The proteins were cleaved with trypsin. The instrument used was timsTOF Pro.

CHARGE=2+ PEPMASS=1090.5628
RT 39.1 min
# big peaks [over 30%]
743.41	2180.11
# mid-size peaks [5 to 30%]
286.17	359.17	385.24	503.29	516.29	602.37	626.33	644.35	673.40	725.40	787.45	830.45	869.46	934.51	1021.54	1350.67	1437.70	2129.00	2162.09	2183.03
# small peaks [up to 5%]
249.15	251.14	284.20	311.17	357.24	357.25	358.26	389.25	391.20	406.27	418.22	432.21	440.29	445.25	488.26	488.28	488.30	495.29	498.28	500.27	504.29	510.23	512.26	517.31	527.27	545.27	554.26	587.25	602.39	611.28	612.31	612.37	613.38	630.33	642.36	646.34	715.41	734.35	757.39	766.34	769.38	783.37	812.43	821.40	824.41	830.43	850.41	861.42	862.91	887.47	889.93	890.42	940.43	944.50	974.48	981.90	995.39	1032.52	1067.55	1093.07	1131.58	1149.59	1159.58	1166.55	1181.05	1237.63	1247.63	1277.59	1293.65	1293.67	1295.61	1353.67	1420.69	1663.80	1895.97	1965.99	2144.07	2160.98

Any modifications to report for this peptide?
No reportable modification.

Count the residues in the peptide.
Its length is 21 residues.

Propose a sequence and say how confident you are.
TLAVMQVSGGSQSFNAVNTLR (0.99)

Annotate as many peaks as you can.
2180.11,parent
743.41,b7
503.29,y4
644.35,b6
385.24,b4
1437.70,y14
626.33,b6-H2O
286.17,b3
602.37,y5
934.51,y8
725.40,b7-H2O
787.45,y7
673.40,y6
359.17,internal VMQ
516.29,b5
1021.54,y9
1350.67,y13
830.45,b8
869.46,b9-H2O
1965.99,y19
1159.58,b12
1149.59,y10
498.28,b5-H2O
715.41,a7
357.25,a4
1293.65,y12
389.25,y3
812.43,b8-H2O
887.47,b9
944.50,b10
1420.69,y14-NH3
889.93,y17-NH3(2+)
974.48,y19-H2O(2+)
284.20,internal LAV
824.41,y16-NH3(2+)
1131.58,y10-H2O
Another precursor seems to contribute: LYNYGATTETPFSDMNGLGK, 2+, precursor 1090.00. Ions: b3 391.20, y5 488.28, b5 611.28, y7 734.35, b7 783.37, y11 1166.55